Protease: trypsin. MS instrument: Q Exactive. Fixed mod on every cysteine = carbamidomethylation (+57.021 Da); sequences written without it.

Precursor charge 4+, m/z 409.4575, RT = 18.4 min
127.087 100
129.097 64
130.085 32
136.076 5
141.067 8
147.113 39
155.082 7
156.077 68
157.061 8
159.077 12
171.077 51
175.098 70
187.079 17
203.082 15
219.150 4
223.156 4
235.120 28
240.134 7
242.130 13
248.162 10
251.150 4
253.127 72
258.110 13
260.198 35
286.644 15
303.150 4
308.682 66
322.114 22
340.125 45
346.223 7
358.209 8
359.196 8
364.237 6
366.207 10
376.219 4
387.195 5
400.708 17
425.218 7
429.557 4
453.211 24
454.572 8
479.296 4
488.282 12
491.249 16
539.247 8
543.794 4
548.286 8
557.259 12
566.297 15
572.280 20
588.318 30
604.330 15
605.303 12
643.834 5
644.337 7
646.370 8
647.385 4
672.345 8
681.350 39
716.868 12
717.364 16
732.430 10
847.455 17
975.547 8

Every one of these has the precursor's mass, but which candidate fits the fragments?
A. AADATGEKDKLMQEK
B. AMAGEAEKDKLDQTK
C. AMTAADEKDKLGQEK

Option B: AMAGEAEKDKLDQTK. Ion types: b and y; matched: 2 for A, 14 for B and 3 for C.

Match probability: 99%
Annotated peaks: y_1-NH3 130.085; y_1 147.113; b_2 203.082; y_2 248.162; internal AGE 258.110; y_3-H2O 358.209; y_3-NH3 359.196; y_3 376.219; y_12^3+ 454.572; y_8^2+ 488.282; y_4 491.249; y_9-H2O^2+ 543.794; y_10^2+ 588.318; y_5 604.330; y_11-H2O^2+ 643.834; y_12-H2O^2+ 672.345; y_12^2+ 681.350; y_13^2+ 716.868; y_13^2+ isotope 717.364; y_6 732.430; y_7 847.455; y_8 975.547